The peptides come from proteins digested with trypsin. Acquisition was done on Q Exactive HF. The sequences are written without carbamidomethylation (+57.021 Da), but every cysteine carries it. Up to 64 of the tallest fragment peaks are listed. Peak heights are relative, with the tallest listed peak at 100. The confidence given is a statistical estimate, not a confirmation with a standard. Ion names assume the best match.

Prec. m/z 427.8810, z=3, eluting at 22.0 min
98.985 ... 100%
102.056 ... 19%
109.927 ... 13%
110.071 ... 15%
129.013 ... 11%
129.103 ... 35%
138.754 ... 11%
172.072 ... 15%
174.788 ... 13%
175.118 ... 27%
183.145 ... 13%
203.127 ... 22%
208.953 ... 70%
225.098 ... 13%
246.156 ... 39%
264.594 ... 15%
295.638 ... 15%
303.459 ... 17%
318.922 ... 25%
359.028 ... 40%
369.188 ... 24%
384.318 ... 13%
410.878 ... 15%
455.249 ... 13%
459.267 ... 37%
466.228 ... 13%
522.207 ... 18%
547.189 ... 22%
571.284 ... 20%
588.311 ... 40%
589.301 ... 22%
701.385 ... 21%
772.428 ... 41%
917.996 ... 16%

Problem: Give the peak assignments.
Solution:
772.428 y7
588.311 y5
246.156 y2
459.267 y4
175.118 y1
701.385 y6
571.284 y5-NH3
102.056 imm. E
172.072 b2
110.071 imm. H
455.249 y8 2+

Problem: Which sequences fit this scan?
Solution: NGNSHAIENVAR
Chance of being right: 99%